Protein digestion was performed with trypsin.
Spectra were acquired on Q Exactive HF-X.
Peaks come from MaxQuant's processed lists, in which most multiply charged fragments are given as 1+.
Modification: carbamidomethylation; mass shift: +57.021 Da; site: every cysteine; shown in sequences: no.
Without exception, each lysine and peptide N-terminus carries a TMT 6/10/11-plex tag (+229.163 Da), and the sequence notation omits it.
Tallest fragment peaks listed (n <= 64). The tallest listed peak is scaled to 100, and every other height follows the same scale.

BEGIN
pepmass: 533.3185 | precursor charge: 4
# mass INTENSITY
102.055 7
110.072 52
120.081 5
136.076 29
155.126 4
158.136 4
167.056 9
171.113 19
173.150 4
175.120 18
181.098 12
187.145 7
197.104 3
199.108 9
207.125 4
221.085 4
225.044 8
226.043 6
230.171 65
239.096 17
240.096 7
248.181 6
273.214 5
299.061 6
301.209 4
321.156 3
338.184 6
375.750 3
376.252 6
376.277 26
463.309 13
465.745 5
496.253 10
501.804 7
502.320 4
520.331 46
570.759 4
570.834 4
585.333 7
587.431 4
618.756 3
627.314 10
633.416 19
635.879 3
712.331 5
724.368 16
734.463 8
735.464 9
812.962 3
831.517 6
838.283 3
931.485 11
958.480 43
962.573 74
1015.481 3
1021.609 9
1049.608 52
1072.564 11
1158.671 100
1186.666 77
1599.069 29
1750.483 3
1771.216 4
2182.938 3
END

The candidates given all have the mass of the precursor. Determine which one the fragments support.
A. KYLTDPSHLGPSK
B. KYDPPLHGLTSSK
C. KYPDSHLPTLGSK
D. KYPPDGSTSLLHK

Candidate C. Matched b and y ions per candidate: 4 for A, 5 for B, 11 for C and 4 for D.

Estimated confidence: 99%
Marked peaks:
- y1, 376.277
- y2, 463.309
- y3, 520.331
- y4, 633.416
- y5, 734.463
- y6, 831.517
- b1, 587.431
- b2^2, 375.750
- b4, 962.573
- b5, 1049.608
- b6, 1186.666
- y3-H2O, 502.320
- a5, 1021.609
- a6, 1158.671
- internal LG, 171.113
- internal PT-H2O, 181.098
- internal PT, 199.108
- internal SHL, 338.184
- imm. H, 110.072
- imm. Y, 136.076
- tag ion, 230.171